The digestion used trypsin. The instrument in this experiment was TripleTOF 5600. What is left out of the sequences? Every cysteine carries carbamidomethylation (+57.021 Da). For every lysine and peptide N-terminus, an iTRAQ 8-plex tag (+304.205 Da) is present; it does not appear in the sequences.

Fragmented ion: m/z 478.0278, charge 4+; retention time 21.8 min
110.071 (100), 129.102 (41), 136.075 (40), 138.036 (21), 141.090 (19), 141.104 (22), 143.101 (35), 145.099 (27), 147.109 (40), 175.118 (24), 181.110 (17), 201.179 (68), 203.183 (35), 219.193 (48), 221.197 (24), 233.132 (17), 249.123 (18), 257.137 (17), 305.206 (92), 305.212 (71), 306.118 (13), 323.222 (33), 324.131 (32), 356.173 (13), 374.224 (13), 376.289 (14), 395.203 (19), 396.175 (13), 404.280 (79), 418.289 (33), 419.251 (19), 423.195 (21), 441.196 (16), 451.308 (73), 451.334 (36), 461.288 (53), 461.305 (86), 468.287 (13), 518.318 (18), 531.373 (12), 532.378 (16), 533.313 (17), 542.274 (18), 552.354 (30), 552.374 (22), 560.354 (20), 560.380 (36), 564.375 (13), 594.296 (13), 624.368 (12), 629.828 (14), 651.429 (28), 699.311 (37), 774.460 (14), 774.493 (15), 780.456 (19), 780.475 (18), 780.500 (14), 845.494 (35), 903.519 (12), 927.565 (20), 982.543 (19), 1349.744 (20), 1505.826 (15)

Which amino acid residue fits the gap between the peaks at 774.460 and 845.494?
A difference of 71.034 is observed; it matches alanine (A), residue mass 71.037.

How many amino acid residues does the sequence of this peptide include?
Length: 12 residues.

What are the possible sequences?
VGVVDAHFEVTK
Estimated confidence: high, 99%
Lower-ranked matches: none

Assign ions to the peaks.
immonium H (110.07), tag ion (305.21), internal DAH (324.13), internal AHF (356.17), a1 (376.29), b1 (404.28), internal VDAH (423.20), b2 (461.31), a3 (532.38), y2 (552.37), b3 (560.38), y3 (651.43), b5 (774.46), y4 (780.48), b6 (845.49), y9 (1349.74), y11 (1505.83)

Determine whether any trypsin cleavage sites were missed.
No, none.

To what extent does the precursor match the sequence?
Computed m/z 478.0305, giving -5.7 ppm error.